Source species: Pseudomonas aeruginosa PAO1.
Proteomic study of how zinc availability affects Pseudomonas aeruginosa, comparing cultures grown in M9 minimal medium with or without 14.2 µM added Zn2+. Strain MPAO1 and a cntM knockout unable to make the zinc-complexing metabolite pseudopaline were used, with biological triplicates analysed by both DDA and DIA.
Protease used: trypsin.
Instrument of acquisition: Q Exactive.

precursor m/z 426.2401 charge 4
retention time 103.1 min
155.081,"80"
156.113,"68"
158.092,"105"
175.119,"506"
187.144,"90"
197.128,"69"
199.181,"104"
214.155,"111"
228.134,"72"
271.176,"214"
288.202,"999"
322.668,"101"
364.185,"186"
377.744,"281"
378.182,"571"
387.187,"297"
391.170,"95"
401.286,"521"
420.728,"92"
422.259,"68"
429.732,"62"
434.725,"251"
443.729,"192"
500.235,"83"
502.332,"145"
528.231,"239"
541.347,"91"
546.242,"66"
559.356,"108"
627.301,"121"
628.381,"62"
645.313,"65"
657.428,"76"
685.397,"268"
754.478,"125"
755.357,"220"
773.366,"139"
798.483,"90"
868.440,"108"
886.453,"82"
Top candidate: EAAHHVQLLGSGTILR
Estimated probability: 0.99
Elemental formula: C74H124N24O22
Mass error: -0.5 ppm
Share of listed intensity explained: 78%
Backbone bonds with an ion: 9 of 15
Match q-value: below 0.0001
Species: Pseudomonas aeruginosa
Observed mass: 1700.931 Da
Interpreted peaks: {"288.202": "y2", "378.182": "b7-H2O²⁺", "401.286": "y3", "175.119": "y1", "387.187": "b7²⁺", "685.397": "y7-H2O", "434.725": "b8-H2O²⁺", "528.231": "b5-H2O", "755.357": "b7-H2O", "271.176": "y2-NH3", "443.729": "b8²⁺", "502.332": "y4", "773.366": "b7", "627.301": "b6-H2O", "559.356": "y5", "868.440": "b8-H2O", "158.092": "y1-NH3", "391.170": "b4-H2O", "541.347": "y5-H2O", "798.483": "y8-H2O", "886.453": "b8", "228.134": "internal VQ", "546.242": "b5", "645.313": "b6", "628.381": "y6-H2O"}